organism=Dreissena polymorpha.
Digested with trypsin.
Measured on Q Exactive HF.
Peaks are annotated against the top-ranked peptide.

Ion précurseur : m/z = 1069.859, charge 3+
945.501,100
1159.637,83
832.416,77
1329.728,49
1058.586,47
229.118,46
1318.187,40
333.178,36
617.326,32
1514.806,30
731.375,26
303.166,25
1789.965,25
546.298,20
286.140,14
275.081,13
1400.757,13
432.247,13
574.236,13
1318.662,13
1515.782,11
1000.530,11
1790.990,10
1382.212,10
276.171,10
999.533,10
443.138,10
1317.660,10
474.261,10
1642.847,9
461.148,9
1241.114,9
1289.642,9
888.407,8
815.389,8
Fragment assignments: 333.178 [y3 +DAK], 432.247 [y4 +V], 546.298 [y5 +N], 617.326 [y6 +A], 731.375 [y7 +N], 832.416 [y8 +T], 945.501 [y9 +L], 1058.586 [y10 +I], 1159.637 [y11 +T], 1329.728 [y13 +GL], 1400.757 [y14 +A], 1514.806 [y15 +N], 1789.965 [y17 +FK], 1317.660 [y26++], 229.118 [b2 +DL], 286.140 [b3 +G], 574.236 [b6 +C(+57.02)GA], 815.389 [y8-NH3], 275.081 [int(GC(+57.02)G)], 276.171 [int(FK)]
Candidate: DLGC(+57.02)GAGGGTNSEEIFKNAGLTILTNANVDAK (0.99)
Modified residues: carbamidomethylation on C4
Molecular formula: C134H219N39O50S
Calculated monoisotopic mass: 3206.5514 Da
Intensity explained: 77%
Bond coverage: 16 of 31
Neutral mass: 3206.555 Da
Order not shown by the fragments: D1-L2, C4-A6, G7-I15, F16-K17, G20-L21, D30-K32